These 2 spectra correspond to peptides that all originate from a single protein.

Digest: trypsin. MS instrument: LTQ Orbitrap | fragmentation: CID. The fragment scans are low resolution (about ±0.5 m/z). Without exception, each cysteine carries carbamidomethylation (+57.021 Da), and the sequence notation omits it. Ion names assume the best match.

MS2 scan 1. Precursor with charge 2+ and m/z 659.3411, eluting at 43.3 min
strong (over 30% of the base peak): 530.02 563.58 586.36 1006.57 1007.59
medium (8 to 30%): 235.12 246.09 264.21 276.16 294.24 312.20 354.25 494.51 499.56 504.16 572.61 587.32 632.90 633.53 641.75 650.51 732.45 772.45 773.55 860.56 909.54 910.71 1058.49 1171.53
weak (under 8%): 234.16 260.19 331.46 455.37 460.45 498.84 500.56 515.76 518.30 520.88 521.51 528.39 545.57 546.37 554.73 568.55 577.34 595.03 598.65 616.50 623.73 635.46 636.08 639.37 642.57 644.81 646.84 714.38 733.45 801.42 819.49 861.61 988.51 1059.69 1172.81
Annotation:
1006.57  y9+
563.58  y10-H2O++
1007.59  y9+ 13C
530.02  b10++
586.36  y6+
772.45  y7+
572.61  y10++
650.51  precursor-H2O++
909.54  y8+
1171.53  b11+
312.20  b3+
1058.49  b10+
732.45  b6+
910.71  y8+ 13C
773.55  y7+ 13C
587.32  y6+ 13C
988.51  y9-H2O+
801.42  b7-H2O+
819.49  b7+
546.37  b5+
528.39  b5-H2O+
733.45  b6+ 13C
1059.69  b10+ 13C
518.30  a5+
714.38  b6-H2O+
260.19  y2+
455.37  y8++
Call: SSHPHWSPAAIK
Confidence: high

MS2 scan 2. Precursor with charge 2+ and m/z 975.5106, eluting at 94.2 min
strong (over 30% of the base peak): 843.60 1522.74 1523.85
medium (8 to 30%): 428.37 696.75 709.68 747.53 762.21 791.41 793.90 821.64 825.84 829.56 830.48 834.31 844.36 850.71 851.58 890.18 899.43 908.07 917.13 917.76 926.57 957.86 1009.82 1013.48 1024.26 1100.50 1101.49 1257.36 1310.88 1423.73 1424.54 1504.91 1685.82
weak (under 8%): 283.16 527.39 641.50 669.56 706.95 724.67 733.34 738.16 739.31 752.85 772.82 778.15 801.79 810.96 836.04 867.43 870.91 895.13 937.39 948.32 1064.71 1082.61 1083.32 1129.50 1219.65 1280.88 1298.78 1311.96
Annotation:
1522.74  b14+
843.60  b15++
1523.85  b14+ 13C
917.13  b16++
1100.50  b10+
926.57  b8+
1310.88  b12+
850.71  y7+
1423.73  b13+
1424.54  b13+ 13C
428.37  y3+
1504.91  b14-H2O+
762.21  b14++
1013.48  b9+
1685.82  b15+
1101.49  b10+ 13C
851.58  y7+ 13C
1311.96  b12+ 13C
527.39  y4+
1082.61  b10-H2O+
Call: WVSSEHTVSSPILVYFV
Confidence: high

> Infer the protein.
Subtilisin-like protease (PHAVU_003G214100g, V7CBN8, Phaseolus vulgaris).

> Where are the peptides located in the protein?
SSHPHWSPAAIK (551-562), WVSSEHTVSSPILVYFV (733-749).

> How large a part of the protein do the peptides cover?
4% of the protein: 29 of 749 residues.